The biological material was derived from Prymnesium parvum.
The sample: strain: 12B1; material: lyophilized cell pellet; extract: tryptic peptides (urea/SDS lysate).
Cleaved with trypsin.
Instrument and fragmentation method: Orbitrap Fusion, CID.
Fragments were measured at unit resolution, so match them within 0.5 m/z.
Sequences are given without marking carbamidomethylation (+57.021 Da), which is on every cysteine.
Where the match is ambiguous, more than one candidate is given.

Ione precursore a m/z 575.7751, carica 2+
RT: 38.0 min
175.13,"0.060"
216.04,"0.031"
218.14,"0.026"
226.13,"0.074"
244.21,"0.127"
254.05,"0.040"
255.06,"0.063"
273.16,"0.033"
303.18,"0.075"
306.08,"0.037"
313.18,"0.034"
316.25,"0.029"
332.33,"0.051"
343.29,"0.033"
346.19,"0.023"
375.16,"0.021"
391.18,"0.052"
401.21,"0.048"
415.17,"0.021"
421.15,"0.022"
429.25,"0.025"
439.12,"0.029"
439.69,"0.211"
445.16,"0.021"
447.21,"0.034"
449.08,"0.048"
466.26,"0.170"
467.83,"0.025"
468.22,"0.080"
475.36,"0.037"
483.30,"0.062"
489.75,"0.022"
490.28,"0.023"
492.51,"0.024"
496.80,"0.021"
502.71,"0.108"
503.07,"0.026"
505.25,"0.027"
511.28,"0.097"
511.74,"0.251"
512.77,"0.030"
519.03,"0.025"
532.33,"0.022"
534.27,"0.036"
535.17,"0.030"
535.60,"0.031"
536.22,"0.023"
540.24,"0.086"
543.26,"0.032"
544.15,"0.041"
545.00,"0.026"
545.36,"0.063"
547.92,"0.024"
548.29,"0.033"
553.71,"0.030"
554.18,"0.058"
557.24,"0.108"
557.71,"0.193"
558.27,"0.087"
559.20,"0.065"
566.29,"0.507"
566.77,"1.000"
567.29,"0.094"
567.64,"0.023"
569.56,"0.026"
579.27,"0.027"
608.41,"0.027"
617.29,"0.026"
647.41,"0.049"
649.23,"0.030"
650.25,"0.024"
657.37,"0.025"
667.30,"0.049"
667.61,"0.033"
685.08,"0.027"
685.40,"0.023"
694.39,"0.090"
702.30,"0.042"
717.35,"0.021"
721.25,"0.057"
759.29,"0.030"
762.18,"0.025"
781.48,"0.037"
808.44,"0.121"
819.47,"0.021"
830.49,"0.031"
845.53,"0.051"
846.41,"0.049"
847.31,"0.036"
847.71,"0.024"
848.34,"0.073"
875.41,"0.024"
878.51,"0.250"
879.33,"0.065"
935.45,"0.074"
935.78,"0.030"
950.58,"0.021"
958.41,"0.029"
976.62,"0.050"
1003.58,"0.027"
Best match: AGSGPSDLYQR (prob. 99%)
Chemical formula: C48H75N15O18
Monoisotopic mass: 1149.5415 Da
Bond coverage: 10 of 10
Organism: Prymnesium parvum
Measured neutral mass: 1149.536 Da
Annotation: 175.13 [y1], 303.18 [y2], 466.26 [y3], 579.27 [y4], 694.39 [y5], 781.48 [y6], 878.51 [y7], 439.69 [y7++], 935.45 [y8], 511.74 [y9++], 540.24 [y10++], 216.04 [b3], 273.16 [b4], 685.40 [b8], 848.34 [b9], 502.71 [y9-H2O++], 255.06 [b4-H2O], 554.18 [b7-H2O], 667.30 [b8-H2O], 958.41 [b10-H2O], 566.77 [p-H2O++], 879.33 [y7 isotope]